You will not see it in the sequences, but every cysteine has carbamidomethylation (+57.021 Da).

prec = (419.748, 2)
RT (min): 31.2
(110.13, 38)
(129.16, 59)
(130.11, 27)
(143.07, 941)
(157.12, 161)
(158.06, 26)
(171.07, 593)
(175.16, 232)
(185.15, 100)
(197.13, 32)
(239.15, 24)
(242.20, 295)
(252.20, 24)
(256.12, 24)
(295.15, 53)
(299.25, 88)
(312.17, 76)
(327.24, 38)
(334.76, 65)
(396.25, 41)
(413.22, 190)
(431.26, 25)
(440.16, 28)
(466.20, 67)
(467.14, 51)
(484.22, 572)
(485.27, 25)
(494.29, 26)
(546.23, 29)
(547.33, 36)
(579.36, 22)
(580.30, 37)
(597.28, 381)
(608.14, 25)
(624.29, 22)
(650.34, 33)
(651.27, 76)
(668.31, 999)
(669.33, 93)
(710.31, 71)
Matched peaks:
immonium H 110.13
a2 143.07
y1-H2O 157.12
b2 171.07
y1 175.16
b3 242.20
y2-NH3 295.15
y5++ 299.25
y2 312.17
a4 327.24
y6++ 334.76
y3-NH3 396.25
y3 413.22
y4-H2O 466.20
y4 484.22
y4 isotope 485.27
y5-H2O 579.36
y5-NH3 580.30
y5 597.28
y6-H2O 650.34
y6-NH3 651.27
y6 668.31
y6 isotope 669.33
Call: AVALATHR
Reliability: 99%
Other possibilities: none
PTMs: none
Bonds covered: 6 of 7
Protein match: Uncharacterized protein (SPN3US_0135, G5DEM8)
Residues: 133-140

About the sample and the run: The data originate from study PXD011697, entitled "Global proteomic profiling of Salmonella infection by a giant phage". Source organism: Salmonella phage SPN3US. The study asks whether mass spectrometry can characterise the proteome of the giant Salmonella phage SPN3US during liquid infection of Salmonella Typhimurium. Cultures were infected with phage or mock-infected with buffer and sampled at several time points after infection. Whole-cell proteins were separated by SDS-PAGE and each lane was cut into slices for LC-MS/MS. The sample was digested using trypsin. The experiment used Orbitrap Fusion Lumos as its mass spectrometer. Expect fragment mass errors of up to 0.5 m/z.